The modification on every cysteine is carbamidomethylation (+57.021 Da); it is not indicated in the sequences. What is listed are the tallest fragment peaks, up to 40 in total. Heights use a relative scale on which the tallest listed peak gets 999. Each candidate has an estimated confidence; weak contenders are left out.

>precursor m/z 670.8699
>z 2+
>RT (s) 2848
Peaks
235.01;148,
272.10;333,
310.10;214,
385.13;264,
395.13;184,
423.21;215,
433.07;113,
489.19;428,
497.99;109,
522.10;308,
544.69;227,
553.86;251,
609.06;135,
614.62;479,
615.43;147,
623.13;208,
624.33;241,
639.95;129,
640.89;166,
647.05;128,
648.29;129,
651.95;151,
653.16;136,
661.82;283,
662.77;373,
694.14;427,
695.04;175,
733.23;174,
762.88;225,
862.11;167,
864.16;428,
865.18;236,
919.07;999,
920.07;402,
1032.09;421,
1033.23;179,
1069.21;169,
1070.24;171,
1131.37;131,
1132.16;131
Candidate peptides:
- AYELGLATHLPR, probability 99%
Monoisotopic mass: 1339.7248 Da; Error: +0.3 ppm; Matched intensity: 42%; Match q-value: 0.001; Observed mass: 1339.725 Da; Order taken from the database: A1-Y2, G5-L6, P11-R12
Assignments:
* 235.01 = b2
* 272.10 = y2
* 385.13 = y3
* 489.19 = y9^2
* 522.10 = y4
* 553.86 = y10^2
* 623.13 = y5
* 647.05 = b6
* 661.82 = p-18^2
* 662.77 = p-17^2
* 694.14 = y6
* 695.04 = y6 M+1
* 864.16 = y8
* 865.18 = y8 M+1
* 1069.21 = b10

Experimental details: Proteolysis was carried out with trypsin. Which fragmentation method? CID. Fragment masses are of low resolution, good to about 0.5 m/z.